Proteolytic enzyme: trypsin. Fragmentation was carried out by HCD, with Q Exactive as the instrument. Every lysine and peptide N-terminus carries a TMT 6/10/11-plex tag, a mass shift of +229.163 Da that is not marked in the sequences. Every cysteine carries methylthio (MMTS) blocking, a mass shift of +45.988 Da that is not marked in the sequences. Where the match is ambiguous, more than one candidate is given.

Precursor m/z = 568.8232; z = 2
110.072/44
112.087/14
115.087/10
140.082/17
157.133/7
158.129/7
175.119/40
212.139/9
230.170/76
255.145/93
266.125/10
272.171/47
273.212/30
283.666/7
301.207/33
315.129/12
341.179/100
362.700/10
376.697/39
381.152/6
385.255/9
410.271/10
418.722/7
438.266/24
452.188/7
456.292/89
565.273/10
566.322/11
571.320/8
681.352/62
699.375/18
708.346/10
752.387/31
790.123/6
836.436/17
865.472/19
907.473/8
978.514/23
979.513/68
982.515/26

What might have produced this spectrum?
* AHQDALPR: 99%

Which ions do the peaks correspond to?
110.072 -> immonium H | 112.087 -> immonium R-NH3 | 175.119 -> y1 | 230.170 -> cleaved tag | 255.145 -> y2-NH3 | 266.125 -> HQ internal | 272.171 -> y2 | 273.212 -> a1 | 301.207 -> b1 | 315.129 -> QDA internal | 341.179 -> b4²⁺ | 376.697 -> b5²⁺ | 381.152 -> HQD internal | 385.255 -> y3 | 410.271 -> a2 | 418.722 -> y7²⁺ | 438.266 -> b2 | 452.188 -> HQDA internal | 456.292 -> y4 | 566.322 -> b3 | 571.320 -> y5 | 681.352 -> b4 | 699.375 -> y6 | 752.387 -> b5 | 836.436 -> y7 | 865.472 -> b6

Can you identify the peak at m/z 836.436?
m/z 836.436 represents y7, namely the last 7 residues (HQDALPR), charge 1+.

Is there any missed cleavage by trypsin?
None present.